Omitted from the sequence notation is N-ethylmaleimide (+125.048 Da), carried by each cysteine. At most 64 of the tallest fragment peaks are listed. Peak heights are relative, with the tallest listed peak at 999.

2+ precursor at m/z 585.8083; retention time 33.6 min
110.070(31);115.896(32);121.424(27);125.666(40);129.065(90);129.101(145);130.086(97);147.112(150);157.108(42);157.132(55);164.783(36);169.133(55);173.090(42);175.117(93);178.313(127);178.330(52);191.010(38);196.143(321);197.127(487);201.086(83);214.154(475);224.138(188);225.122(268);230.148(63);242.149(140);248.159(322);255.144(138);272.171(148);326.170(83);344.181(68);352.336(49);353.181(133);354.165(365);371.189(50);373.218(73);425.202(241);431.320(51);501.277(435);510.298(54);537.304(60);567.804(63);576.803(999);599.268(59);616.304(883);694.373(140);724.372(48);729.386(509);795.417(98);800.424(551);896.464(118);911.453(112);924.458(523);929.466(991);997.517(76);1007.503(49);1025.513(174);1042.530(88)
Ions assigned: 576.80 precursor-H2O++, 929.47 y8, 616.30 y5, 800.42 y7, 729.39 y6, 214.15 a2, 501.28 y4, 354.17 b3-NH3, 225.12 b2-NH3, 425.20 b4-NH3, 224.14 b2-H2O, 272.17 y2, 242.15 b2, 255.14 y2-NH3, 353.18 b3-H2O, 911.45 y8-H2O, 175.12 y1, 201.09 int. EA, 373.22 y3, 537.30 b5-H2O, 371.19 b3, 173.09 int. EA-CO, 157.11 y1-H2O
Match: QIEAIDQTPR (confident)
Mods: none | Formula: C49H83N15O18 | Error: -1.7 ppm | Share of listed intensity explained: 64% | Bonds covered: 8 of 9 | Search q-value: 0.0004 | Measured neutral mass: 1169.602 Da

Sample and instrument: The study covers Yarrowia lipolytica and Rhodotorula toruloides. Experimental condition: strain: IFO0880; material: cells; method: label-free data-dependent acquisition, Orbitrap Fusion Lumos. Proteins were cut into peptides with trypsin. How were the ions fragmented? By HCD.